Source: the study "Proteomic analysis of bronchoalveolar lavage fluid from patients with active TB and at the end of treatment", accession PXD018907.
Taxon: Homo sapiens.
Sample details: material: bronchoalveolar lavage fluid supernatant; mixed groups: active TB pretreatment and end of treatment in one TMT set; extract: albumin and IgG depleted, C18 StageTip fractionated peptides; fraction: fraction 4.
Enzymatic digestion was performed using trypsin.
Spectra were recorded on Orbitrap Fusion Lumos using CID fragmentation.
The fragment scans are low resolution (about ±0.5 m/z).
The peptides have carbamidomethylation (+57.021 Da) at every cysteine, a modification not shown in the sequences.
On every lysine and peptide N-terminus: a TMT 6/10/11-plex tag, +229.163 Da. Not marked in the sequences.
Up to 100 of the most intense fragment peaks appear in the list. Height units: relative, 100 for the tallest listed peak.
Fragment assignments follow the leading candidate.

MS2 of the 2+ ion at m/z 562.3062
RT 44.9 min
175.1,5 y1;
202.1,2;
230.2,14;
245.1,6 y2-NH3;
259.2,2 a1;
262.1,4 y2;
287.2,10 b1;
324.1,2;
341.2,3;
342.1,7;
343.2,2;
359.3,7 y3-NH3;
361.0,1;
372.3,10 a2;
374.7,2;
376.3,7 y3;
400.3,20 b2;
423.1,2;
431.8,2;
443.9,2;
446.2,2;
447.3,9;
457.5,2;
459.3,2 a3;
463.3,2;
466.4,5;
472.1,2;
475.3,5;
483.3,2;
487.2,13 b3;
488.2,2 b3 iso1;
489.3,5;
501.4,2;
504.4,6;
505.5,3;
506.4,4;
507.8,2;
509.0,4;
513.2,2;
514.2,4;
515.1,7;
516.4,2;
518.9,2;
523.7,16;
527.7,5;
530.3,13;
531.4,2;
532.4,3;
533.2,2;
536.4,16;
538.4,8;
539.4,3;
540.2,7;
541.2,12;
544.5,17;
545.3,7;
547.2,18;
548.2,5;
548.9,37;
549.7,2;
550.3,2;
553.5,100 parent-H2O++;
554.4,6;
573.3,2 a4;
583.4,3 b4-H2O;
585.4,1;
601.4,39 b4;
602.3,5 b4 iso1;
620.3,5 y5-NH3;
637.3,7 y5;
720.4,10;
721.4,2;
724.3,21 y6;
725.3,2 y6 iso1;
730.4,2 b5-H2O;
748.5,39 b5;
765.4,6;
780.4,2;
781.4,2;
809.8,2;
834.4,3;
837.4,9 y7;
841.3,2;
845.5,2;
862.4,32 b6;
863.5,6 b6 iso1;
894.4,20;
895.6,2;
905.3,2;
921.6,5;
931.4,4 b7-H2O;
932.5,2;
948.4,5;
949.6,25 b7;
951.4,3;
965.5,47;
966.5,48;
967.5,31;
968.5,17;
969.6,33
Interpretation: GLSNFNSR
Confidence: near certain
PTMs: only the fixed ones | Chemical formula: C45[13C]4H79N14[15N]O15 | Monoisotopic mass: 1122.5985 Da | Precursor error: -0.5 ppm | Backbone bonds with an ion: 7 of 7 | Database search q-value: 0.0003 | Source protein: Aldo-keto reductase family 1 member A1 (AKR1A1, P14550) | Organism: Homo sapiens | Order taken from the database: none